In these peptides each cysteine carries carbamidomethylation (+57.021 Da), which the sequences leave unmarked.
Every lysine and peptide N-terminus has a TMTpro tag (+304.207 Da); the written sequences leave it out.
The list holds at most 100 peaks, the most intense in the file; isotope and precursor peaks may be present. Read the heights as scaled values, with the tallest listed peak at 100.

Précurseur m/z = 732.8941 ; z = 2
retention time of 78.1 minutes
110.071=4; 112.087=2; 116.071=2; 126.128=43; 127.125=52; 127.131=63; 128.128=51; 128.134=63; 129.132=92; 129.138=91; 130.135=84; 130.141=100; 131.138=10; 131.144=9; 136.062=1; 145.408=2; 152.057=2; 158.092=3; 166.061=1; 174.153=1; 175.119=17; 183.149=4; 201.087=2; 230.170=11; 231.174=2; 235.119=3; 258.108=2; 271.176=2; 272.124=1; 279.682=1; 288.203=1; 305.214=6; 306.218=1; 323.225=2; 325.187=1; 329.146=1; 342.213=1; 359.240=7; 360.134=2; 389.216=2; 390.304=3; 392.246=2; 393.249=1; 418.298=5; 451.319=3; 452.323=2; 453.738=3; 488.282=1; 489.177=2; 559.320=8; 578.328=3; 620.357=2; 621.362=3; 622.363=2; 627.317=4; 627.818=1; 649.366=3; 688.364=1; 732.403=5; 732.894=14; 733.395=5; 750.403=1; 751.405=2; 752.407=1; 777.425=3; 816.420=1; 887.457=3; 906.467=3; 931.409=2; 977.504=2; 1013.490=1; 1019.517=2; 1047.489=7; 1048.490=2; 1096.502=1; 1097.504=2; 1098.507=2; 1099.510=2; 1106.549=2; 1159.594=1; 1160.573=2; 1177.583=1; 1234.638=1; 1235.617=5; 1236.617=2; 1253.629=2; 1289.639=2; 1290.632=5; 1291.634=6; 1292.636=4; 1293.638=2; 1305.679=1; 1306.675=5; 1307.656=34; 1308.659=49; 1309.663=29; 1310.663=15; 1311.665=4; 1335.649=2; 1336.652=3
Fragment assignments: 175.12 is y1, 288.20 is y2, 359.24 is y3, 488.28 is y4, 559.32 is y5, 688.36 is y6, 816.42 is y7, 887.46 is y8, 1047.49 is y9, 418.30 is b1, 578.33 is b2, 649.37 is b3, 777.43 is b4, 906.47 is b5, 977.50 is b6, 1106.55 is b7, 1177.58 is b8, 158.09 is y1-NH3, 271.18 is y2-NH3, 342.21 is y3-NH3, 390.30 is a1, 732.89 is p++, 272.12 is int AEA, 329.15 is int AQE, 360.13 is int CAQ, 489.18 is int CAQE, 112.09 is Imm-R-NH3, 305.21 is tag ion, 126.13 is reporter ion, 127.13 is reporter ion, 127.13 is reporter ion, 128.13 is reporter ion, 128.13 is reporter ion, 129.13 is reporter ion, 129.14 is reporter ion, 130.14 is reporter ion, 130.14 is reporter ion, 131.14 is reporter ion, 131.14 is reporter ion, 306.22 is tag ion isotope, 733.40 is p++ isotope, 1048.49 is y9 isotope
Putative peptide: LCAQEAEALR
Match probability: 99%
Alternatives: none close
Modifications: only the fixed ones
Elemental formula: C55[13C]7H106N16[15N]2O20S
Theoretical neutral mass: 1463.7727 Da
Share of listed intensity explained: 75%
Backbone bonds with an ion: 9 of 9
Protein: Synemin (SYNM, O15061)
Position in protein: 229-238
Organism: Homo sapiens

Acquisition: Sample source (organism): Homo sapiens. enzyme=trypsin. MS/MS on Orbitrap Exploris 480, fragmentation by HCD.